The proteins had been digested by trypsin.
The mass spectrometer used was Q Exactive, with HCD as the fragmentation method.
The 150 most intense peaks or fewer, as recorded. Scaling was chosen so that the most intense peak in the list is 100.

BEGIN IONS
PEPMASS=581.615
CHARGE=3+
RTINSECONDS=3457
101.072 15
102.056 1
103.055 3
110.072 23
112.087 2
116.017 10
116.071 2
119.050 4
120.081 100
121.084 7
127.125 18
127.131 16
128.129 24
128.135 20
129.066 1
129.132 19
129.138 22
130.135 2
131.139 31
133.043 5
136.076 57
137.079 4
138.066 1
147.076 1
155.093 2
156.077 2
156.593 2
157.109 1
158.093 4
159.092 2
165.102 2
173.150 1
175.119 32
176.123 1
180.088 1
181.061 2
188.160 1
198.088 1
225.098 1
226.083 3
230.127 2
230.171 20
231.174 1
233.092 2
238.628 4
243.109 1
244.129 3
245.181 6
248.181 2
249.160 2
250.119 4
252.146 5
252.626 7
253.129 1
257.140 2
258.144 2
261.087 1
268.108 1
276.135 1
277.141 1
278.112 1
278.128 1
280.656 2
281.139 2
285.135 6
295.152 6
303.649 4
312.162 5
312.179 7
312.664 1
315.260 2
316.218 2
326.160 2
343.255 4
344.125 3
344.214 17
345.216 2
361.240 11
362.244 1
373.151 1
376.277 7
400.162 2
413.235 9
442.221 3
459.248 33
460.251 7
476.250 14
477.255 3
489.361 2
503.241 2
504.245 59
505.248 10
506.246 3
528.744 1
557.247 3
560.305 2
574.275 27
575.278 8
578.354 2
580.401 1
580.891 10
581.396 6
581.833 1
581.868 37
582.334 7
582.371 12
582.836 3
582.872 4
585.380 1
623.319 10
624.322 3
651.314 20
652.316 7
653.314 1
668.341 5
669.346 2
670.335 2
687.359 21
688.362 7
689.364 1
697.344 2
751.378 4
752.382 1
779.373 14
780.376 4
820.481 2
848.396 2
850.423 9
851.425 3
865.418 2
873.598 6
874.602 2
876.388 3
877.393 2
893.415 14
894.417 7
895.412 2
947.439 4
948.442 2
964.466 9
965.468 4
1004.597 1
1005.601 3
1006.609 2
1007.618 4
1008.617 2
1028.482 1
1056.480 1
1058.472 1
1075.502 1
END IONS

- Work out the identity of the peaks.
  y1 +R: 175.119
y2 +H: 312.179
y2++: 156.593
y3 +F: 459.248
y3++: 230.127
y4 +D: 574.275
y5 +L: 687.359
y6 +Y: 850.423
y7 +N: 964.466
b1 +[+229.1629]-N: 344.214
b2 +C[+57.0215]: 504.245
b3 +F: 651.314
b4 +Q: 779.373
b5 +N: 893.415
b6 +Y: 1056.480
y1-H2O: 157.109
y1-NH3: 158.093
y2-NH3: 295.152
y3-NH3: 442.221
y4-NH3: 557.247
y5-NH3: 670.335
y7-NH3: 947.439
y8-NH3: 1075.502
b5-NH3: 876.388
a1: 316.218
a2: 476.250
a3: 623.319
a4: 751.378
a5: 865.418
a6: 1028.482
internal QN: 243.109
internal NY-CO: 250.119
internal FH-CO: 257.140
internal FQ: 276.135
internal NY: 278.112
internal FH: 285.135
internal DFH: 400.162
immonium Q: 101.072
immonium H: 110.072
immonium R-NH3: 112.087
immonium F: 120.081
immonium C(cam): 133.043
immonium Y: 136.076
whole tag: 230.171
tag reporter: 127.125
tag reporter: 127.131
tag reporter: 128.129
tag reporter: 128.135
tag reporter: 129.132
tag reporter: 129.138
tag reporter: 130.135
tag reporter: 131.139
immonium F iso1: 121.084
immonium Y iso1: 137.079
y1 iso1: 176.123
whole tag iso1: 231.174
b1 iso1: 345.216
y3 iso1: 460.251
a2 iso1: 477.255
b2 iso1: 505.248
y4 iso1: 575.278
a3 iso1: 624.322
b3 iso1: 652.316
b3 iso2: 653.314
y5 iso1: 688.362
y5 iso2: 689.364
a4 iso1: 752.382
b4 iso1: 780.376
y6 iso1: 851.425
b5-NH3 iso1: 877.393
b5 iso1: 894.417
b5 iso2: 895.412
y7-NH3 iso1: 948.442
y7 iso1: 965.468

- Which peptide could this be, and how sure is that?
  [+229.1629]-NC[+57.0215]FQNYLDFHR
ID confidence: 99%
Next best: n/a

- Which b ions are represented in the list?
  b1, b2, b3, b4, b5 and b6.